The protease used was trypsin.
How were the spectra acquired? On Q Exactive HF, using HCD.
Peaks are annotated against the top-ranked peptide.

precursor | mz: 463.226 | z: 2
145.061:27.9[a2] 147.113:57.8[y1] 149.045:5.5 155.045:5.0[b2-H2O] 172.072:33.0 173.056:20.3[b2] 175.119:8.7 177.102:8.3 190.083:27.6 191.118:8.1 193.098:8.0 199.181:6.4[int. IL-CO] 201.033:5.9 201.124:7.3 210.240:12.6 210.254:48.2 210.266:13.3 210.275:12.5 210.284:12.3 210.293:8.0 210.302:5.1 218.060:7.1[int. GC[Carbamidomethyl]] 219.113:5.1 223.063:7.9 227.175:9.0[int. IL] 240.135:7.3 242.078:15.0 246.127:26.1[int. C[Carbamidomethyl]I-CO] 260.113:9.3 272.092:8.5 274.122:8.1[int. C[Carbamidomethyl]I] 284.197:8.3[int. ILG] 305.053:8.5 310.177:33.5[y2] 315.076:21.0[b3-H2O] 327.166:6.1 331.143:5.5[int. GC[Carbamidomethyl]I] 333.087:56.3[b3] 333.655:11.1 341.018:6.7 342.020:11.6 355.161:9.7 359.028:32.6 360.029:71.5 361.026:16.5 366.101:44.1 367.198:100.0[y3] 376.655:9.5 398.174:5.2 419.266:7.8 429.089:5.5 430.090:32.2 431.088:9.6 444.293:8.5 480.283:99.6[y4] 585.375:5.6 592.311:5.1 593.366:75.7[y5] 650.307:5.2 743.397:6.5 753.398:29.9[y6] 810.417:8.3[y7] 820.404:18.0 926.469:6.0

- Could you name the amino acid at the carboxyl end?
  Lysine (K).

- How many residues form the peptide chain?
  It has 8 residues.

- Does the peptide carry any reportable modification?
  Yes; carbamidomethylation on C3.

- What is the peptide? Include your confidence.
  DGC[Carbamidomethyl]ILGYK
Assignment confidence: very strong, 99%

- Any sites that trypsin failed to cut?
  The peptide contains none.

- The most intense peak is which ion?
  m/z 367.198 is due to y3, that is, the last 3 residues (GYK), charge 1+.

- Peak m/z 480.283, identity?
  The signal at m/z 480.283 corresponds to y4, namely the last 4 residues (LGYK), charge 1+.

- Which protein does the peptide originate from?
  Sortilin (Sort1, Q6PHU5), residues 630 to 637.